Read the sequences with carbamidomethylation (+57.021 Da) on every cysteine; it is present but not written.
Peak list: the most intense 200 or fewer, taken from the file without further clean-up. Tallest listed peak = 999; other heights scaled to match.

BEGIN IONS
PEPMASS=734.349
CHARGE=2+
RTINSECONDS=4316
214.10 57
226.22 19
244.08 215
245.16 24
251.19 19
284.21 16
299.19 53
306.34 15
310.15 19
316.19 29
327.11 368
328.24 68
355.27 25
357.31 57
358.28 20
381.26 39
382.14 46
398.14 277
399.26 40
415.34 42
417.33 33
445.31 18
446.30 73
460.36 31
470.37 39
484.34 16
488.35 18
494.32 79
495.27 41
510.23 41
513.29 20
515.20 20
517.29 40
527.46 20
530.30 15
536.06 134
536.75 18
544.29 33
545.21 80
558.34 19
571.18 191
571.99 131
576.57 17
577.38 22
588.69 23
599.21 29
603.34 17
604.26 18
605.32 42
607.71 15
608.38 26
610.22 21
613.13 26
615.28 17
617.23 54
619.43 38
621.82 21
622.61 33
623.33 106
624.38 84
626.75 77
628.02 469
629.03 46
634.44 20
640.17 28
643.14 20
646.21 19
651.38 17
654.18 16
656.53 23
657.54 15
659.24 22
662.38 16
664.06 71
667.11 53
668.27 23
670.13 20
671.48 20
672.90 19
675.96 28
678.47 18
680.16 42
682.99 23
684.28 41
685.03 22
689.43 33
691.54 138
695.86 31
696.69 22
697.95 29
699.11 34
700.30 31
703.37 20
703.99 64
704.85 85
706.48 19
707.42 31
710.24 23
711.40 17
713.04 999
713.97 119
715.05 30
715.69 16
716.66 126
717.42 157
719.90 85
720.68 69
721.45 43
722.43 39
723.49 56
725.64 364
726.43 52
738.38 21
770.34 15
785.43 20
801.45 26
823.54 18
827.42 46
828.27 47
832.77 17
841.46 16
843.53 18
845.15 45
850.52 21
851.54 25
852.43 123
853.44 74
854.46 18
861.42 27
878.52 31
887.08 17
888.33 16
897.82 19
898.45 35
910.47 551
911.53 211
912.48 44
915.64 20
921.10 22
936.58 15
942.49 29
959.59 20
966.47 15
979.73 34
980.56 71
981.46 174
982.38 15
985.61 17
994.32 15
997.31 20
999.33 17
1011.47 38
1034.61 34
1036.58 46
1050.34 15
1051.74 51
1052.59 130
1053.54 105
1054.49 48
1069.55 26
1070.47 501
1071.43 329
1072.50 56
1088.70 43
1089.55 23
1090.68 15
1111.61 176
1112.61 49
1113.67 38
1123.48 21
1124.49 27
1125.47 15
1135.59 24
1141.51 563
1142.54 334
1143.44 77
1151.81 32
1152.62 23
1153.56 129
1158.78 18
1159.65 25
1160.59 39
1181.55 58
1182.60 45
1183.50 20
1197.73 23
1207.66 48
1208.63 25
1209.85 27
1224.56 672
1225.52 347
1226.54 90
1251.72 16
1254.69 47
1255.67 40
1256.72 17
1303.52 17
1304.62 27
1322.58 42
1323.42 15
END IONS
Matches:
1) (+43.01)-GIIACGDDEHLPK | fairly high, 85%
Molecular formula: C61H98N18O22S | Calculated monoisotopic mass: 1466.6824 Da | Bonds covered: 9 of 12 | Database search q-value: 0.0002 | Residues whose order the peaks leave open: G1-I2, G6-D7, P12-K13
Ions assigned: b11+ (1224.56), y10+ (1141.51), y8+ (910.47), y9+ (1070.47), y11++ (628.02), b3+ (327.11), precursor-H2O++ (725.64), b11+ isotope (1225.52), y10+ isotope (1142.54), y9+ isotope (1071.43), b4+ (398.14), y2+ (244.08), y8+ isotope (911.53), y10++ (571.18), b10+ (1111.61), y9++ (536.06), y9-H2O+ (1052.59), y5+ (623.33), y9-H2O+ isotope (1053.54), y4+ (494.32), b2+ (214.10), y3+ (357.31), a3+ (299.19), b10+ isotope (1112.61), b8-H2O+ (827.42), b4+ isotope (399.26), y6+ (738.38), y10-H2O+ (1123.48), y3+ isotope (358.28)

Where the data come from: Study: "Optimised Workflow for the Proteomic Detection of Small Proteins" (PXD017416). Source organism: Bacillus subtilis subsp. subtilis str. 168. It compares small protein enrichment on small-pore solid phase material, alternative proteases to trypsin (Lys-C, Arg-C, chymotrypsin) and a proteogenomic search database, and applies the protocol to cells grown under 14 conditions. Sample details: strain: 168 trp+; material: cells; extract: Lys-C digest; method: LTQ Orbitrap Elite, CID. enzyme=trypsin. The method of fragmentation was CID. The fragment scans are low resolution (about ±0.5 m/z).